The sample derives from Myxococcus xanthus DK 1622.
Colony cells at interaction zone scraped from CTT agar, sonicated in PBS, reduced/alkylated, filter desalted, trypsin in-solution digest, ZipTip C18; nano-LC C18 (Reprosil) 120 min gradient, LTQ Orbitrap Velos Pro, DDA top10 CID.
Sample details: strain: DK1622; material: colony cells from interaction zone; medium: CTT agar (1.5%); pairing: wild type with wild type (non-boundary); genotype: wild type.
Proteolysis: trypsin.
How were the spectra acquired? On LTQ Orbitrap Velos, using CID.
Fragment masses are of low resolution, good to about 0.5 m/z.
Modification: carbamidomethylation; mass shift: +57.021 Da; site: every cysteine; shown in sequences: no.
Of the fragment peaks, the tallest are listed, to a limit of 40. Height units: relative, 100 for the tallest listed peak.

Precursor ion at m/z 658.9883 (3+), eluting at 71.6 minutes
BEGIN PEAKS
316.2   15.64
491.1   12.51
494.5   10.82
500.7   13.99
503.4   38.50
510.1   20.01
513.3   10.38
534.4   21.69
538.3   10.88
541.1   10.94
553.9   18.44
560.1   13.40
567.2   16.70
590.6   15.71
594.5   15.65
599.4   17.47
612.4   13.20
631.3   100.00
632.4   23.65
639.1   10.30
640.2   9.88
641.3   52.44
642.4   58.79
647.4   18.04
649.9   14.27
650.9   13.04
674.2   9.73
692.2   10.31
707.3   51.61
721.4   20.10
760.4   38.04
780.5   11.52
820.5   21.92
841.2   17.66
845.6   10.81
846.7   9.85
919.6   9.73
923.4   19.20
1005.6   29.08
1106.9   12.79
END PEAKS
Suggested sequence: IYTGVGTTGTTYEPMDLR [very likely]
Modifications: none | Chemical formula: C86H135N21O30S | Calculated monoisotopic mass: 1973.9404 Da | Precursor mass error: +1.3 ppm | Explained intensity: 37% | Backbone bonds with an ion: 4 of 17 | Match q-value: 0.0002 | Source protein: Lipoprotein (MXAN_0976, Q1DDN6) | Location: 72-89 | Observed mass: 1973.943 Da
Matched peaks:
- 316.2: y5^2
- 534.4: b5 or y4
- 599.4: b12-18^2
- 631.3: y5
- 632.4: y5 isotope
- 642.4: y11^2
- 721.4: y13^2 or b14^2
- 760.4: y6
- 923.4: y7